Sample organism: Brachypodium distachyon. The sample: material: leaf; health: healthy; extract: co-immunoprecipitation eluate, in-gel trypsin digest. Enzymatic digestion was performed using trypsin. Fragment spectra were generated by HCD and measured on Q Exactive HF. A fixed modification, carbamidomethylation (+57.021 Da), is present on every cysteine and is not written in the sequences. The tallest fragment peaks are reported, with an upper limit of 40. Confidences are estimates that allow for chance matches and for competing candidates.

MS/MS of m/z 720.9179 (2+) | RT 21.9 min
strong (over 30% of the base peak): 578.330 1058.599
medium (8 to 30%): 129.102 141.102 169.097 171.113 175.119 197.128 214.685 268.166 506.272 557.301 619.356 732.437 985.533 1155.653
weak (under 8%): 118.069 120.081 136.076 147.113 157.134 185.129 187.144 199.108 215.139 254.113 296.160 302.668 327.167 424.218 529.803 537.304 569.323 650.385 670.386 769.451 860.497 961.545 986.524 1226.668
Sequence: LTAPPTQILPAYR
How sure: 99%
Not ruled out: none found
Theoretical neutral mass: 1439.8136 Da
Mass error: +5.3 ppm
Share of listed intensity explained: 79%
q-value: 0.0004
From protein: Peroxidase (LOC100844881, I1HMS9)
Taxon: Brachypodium distachyon
Neutral mass: 1439.821 Da
Stretches of unproven order: L1-T2, P10-Y12
Interpreted peaks: 136.076 -> Y immonium; 141.102 -> int AP-CO; 169.097 -> int AP; 171.113 -> int PT-CO; 175.119 -> y1; 187.144 -> a2; 197.128 -> b2-H2O; 199.108 -> int PT; 215.139 -> b2; 268.166 -> b3-H2O; 296.160 -> int PPT; 327.167 -> int PTQ; 424.218 -> int PPTQ; 506.272 -> y4; 529.803 -> y9^2; 537.304 -> int PPTQI; 569.323 -> y10-H2O^2; 578.330 -> y10^2; 619.356 -> y5; 650.385 -> int PPTQIL; 732.437 -> y6; 860.497 -> y7; 961.545 -> y8; 1058.599 -> y9; 1155.653 -> y10